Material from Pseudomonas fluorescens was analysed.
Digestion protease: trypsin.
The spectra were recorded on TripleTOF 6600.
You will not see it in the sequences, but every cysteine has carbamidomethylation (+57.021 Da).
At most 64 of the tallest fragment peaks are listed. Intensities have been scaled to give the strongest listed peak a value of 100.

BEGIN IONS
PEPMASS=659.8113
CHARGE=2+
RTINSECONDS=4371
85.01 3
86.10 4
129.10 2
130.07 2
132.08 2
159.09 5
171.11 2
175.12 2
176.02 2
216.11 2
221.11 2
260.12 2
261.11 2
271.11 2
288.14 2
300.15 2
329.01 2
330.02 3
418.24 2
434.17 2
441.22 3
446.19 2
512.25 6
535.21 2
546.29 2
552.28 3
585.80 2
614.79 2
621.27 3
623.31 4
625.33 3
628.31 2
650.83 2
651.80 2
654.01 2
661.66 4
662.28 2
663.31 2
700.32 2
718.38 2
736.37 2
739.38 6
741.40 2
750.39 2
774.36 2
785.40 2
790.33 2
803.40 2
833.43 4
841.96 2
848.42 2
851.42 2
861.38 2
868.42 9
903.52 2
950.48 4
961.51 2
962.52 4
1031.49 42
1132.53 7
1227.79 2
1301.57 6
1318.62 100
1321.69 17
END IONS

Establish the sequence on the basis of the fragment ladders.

The neutral mass is 1317.608 Da for the 2+ precursor at m/z 659.8113.

In the y series, reading runs from the C-terminus and begins at water plus a proton (19.018):
y(n) 441.22: +422.20 = an open gap
y(n) 512.25: +71.03 = A
y(n) 625.33: +113.08 = L/I
y(n) 739.38: +114.05 = N
y(n) 868.42: +129.04 = E
y(n) 1031.49: +163.07 = Y
y(n) 1132.53: +101.04 = T
Subtracting the last y ion from MH+: 186.09 = W

What the steps support is WTYENLA[gap 422.20]; they leave the rest open. Any L could be I.

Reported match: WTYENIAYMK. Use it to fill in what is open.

Gap 422.20 -> YMK (422.199)
The peptide's calculated mass is 1317.606 Da.

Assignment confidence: confident
Fragment matches:
441.22 y3 +YMK
512.25 y4 +A
625.33 y5 +I
739.38 y6 +N
868.42 y7 +E
1031.49 y8 +Y
1132.53 y9 +T
288.14 b2 +WT
129.10 y1-H2O
790.33 b6-NH3
861.38 b7-NH3
1318.62 p
86.10 imm. L/I
159.09 imm. W